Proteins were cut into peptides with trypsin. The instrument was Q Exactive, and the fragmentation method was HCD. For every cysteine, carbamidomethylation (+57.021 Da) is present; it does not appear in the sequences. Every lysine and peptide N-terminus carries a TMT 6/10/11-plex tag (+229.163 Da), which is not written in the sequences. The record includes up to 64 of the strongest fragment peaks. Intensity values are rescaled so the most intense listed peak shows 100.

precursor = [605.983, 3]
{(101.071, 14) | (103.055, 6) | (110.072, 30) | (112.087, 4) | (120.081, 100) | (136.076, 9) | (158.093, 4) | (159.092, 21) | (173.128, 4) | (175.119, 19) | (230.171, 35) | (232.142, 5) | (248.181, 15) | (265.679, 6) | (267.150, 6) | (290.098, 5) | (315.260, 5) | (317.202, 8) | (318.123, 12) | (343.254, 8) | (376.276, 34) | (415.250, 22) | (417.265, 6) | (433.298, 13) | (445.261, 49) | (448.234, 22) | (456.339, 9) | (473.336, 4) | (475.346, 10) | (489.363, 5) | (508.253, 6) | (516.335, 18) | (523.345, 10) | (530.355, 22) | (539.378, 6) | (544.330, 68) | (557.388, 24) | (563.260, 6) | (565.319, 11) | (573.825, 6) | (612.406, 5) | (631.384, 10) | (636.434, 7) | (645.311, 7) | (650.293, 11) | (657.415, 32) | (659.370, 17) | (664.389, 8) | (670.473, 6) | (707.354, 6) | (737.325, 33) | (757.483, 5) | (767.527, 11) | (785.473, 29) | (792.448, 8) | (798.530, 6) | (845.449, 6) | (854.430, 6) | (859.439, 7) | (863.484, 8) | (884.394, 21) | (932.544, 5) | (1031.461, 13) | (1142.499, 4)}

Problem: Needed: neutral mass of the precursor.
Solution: 1814.927 Da, where the mass equals 3 times (m/z − 1.00728).

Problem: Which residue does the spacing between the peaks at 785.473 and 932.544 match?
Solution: Subtraction gives 147.071, which matches the residue mass of phenylalanine (F) (147.068).

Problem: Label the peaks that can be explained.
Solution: 101.071 Q immonium | 112.087 R-NH3 immonium | 120.081 F immonium | 158.093 y1-NH3 | 175.119 y1 | 230.171 tag ion | 290.098 internal-SSD | 317.202 b1 | 318.123 y2-NH3 | 417.265 a2 | 445.261 b2 | 448.234 y3 | 516.335 a3 | 544.330 b3 | 563.260 y4 | 650.293 y5 | 657.415 b4 | 737.325 y6 | 757.483 a5 | 785.473 b5 | 884.394 y7 | 932.544 b6 | 1031.461 y8 | 1142.499 y9-NH3

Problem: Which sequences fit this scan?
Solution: SQVLQFFSSDICR - 99%

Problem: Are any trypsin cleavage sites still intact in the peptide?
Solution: No missed sites.

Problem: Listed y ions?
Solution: y1, y3, y4, y5, y6, y7 and y8.

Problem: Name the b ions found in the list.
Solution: b1, b2, b3, b4, b5 and b6.